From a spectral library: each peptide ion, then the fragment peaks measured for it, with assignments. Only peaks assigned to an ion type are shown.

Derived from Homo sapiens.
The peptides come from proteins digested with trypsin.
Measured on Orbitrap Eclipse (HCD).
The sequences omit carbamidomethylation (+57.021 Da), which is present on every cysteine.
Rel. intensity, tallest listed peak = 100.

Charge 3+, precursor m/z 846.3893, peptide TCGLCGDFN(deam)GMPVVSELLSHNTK
120.0799 Th / 14 "imm F", 133.0424 Th / 17 "imm C(cam)"
143.1166 Th / 10 "int GL-CO", 169.1327 Th / 35 "int PV-CO"
171.1110 Th / 9 "int GL", 197.1275 Th / 34 "int PV"
218.0580 Th / 17 "int CG", 225.0959 Th / 8 "int SH"
234.0930 Th / 10 "a2", 248.1622 Th / 9 "y2"
262.0851 Th / 55 "b2", 296.1981 Th / 13 "int PVV"
319.1078 Th / 77 "b3", 330.1653 Th / 8 "int SEL"
331.1432 Th / 17 "int CGL", 333.0870 Th / 28 "int CGD"
362.2036 Th / 23 "y3", 404.1959 Th / 34 "a4"
414.1844 Th / 9 "b4-H2O", 432.1908 Th / 31 "b4"
480.1519 Th / 7 "int CGDF", 491.1772 Th / 9 "int CGLC"
499.2634 Th / 29 "y4", 512.2731 Th / 7 "int PVVSE"
564.2953 Th / 9 "y10 2+", 586.2958 Th / 48 "y5"
592.2220 Th / 9 "b5", 662.3686 Th / 51 "y12 2+"
699.3823 Th / 34 "y6", 746.2681 Th / 6 "b7-H2O"
756.4059 Th / 10 "y14 2+", 756.9028 Th / 15 "y14 2+ iso1"
764.2699 Th / 13 "b7", 812.4534 Th / 20 "y7"
813.9056 Th / 22 "y15 2+", 887.4406 Th / 27 "y16 2+"
911.3497 Th / 8 "b8", 941.5024 Th / 14 "y8"
944.9730 Th / 10 "y17 2+", 973.4714 Th / 47 "y18 2+"
1028.5293 Th / 71 "y9", 1044.9905 Th / 15 "y19-NH3 2+"
1053.4840 Th / 59 "y19 2+", 1065.3738 Th / 12 "b10-H2O"
1083.3927 Th / 20 "b10", 1110.0474 Th / 8 "y20 2+"
1110.5500 Th / 17 "y20 2+ iso1", 1127.6022 Th / 55 "y10"
1138.5303 Th / 47 "y21 2+", 1196.4285 Th / 15 "b11-H2O"
1214.4055 Th / 21 "b11", 1226.6616 Th / 13 "y11"
1305.7028 Th / 11 "y12-H2O", 1306.7166 Th / 11 "y12-NH3"
1323.7217 Th / 100 "y12", 1511.7810 Th / 15 "y14"
1626.8467 Th / 9 "y15"
Confidence: secure